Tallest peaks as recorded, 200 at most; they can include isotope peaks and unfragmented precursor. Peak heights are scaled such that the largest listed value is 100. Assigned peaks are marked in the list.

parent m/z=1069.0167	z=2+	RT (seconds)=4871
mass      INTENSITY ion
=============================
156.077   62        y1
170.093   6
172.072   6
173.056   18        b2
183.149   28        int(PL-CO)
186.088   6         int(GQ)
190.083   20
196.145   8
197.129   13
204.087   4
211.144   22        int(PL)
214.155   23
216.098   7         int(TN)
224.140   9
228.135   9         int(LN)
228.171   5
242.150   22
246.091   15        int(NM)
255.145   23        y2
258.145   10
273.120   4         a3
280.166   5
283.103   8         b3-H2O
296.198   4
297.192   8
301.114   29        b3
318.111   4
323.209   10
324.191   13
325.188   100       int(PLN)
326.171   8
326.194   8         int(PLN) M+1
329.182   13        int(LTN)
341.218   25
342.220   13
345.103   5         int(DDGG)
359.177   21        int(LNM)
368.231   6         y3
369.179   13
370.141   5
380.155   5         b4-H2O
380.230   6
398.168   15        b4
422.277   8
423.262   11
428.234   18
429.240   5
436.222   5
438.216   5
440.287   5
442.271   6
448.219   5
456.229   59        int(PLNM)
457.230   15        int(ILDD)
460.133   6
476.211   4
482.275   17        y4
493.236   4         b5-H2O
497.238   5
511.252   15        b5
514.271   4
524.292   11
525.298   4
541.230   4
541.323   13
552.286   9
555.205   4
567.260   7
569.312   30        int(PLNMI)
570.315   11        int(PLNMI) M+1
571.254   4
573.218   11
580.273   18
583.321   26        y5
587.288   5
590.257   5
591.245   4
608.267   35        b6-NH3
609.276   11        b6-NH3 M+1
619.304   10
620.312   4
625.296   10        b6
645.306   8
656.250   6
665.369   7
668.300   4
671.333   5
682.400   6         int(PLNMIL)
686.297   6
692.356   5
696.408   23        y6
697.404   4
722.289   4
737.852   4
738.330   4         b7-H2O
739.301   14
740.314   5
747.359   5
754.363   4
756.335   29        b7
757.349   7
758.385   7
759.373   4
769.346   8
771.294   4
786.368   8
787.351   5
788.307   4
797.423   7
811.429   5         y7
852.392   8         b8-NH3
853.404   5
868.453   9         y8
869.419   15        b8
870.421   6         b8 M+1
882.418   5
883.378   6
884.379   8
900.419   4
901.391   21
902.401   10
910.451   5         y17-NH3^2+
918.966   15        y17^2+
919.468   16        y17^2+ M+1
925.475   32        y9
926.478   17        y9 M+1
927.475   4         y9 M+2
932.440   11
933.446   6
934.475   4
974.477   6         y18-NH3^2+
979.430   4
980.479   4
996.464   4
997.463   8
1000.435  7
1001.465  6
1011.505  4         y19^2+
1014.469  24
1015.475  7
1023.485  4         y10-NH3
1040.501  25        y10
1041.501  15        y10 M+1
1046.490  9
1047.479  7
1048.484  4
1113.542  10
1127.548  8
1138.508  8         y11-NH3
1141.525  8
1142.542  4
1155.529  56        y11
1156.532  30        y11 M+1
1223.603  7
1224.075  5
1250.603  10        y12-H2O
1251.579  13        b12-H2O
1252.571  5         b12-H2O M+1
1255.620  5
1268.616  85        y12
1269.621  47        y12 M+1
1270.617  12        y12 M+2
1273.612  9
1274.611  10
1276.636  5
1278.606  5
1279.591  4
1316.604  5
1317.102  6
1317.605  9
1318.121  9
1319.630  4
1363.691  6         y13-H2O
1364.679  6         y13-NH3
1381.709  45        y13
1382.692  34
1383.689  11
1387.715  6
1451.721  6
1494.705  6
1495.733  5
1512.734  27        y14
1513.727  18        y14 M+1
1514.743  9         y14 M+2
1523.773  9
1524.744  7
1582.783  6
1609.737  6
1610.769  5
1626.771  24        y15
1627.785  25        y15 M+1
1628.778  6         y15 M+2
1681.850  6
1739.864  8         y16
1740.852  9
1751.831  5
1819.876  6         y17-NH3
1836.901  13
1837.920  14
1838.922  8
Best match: DGQPLNMILDDGGDLTNLVH
Reliability: near certain
Modified residues: none
Formula: C90H145N25O33S
Monoisotopic mass: 2136.0157 Da
Share of listed intensity explained: 57%
Measured neutral mass: 2136.019 Da
Termini: one end was not made by the enzyme

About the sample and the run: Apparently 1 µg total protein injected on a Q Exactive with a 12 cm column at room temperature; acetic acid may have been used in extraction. The peptides result from digestion with trypsin. MS/MS fragmentation: HCD.